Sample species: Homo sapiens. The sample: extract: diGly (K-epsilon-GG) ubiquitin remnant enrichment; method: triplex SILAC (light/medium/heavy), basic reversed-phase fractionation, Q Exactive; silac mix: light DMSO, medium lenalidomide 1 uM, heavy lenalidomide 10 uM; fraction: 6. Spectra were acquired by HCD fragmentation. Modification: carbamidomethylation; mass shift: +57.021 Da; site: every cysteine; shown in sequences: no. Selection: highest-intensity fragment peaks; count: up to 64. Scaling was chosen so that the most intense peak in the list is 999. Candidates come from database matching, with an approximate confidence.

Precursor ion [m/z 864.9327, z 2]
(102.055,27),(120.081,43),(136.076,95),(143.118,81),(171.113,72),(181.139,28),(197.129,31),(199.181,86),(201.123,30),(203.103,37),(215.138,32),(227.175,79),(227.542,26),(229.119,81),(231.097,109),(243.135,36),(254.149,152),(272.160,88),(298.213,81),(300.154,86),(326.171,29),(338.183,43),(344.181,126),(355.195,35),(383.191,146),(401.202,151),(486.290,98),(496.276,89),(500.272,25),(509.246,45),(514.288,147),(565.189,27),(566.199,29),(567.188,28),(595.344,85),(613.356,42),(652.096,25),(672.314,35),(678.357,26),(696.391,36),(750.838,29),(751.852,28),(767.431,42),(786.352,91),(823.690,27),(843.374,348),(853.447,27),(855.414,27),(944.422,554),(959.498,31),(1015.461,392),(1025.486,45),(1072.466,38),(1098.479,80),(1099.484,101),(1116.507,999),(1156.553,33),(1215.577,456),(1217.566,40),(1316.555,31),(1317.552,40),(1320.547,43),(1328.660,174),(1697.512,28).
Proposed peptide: GLTELVTATGNYGNYR
Conf.: 0.99
Mods: none
Molecular formula: C75H117N21O26
Monoisotopic mass: 1727.8479 Da
Precursor mass error: +1.7 ppm
Protein: RAS guanyl-releasing protein 2 (RASGRP2, Q7LDG7)
Taxon: Homo sapiens
Stretches of unproven order: G1-L2, G13-N14, Y15-R16
Annotation: y2 338.183; y4 509.246; y5 672.314; y6 786.352; y7 843.374; y8 944.422; y9 1015.461; y10 1116.507; y11 1215.577; y12 1328.660; b2 171.113; b3 272.160; b4 401.202; b5 514.288; b6 613.356; y10-NH3 1099.484; b3-H2O 254.149; b4-H2O 383.191; b5-H2O 496.276; b6-H2O 595.344; b7-H2O 696.391; b8-H2O 767.431; a2 143.118; a5 486.290; LT-H2O internal 197.129; VT internal 201.123; TE-CO internal 203.103; LT internal 215.138; TE internal 231.097; EL internal 243.135; LTE-H2O internal 326.171; LTE internal 344.181; immonium E 102.055; immonium Y 136.076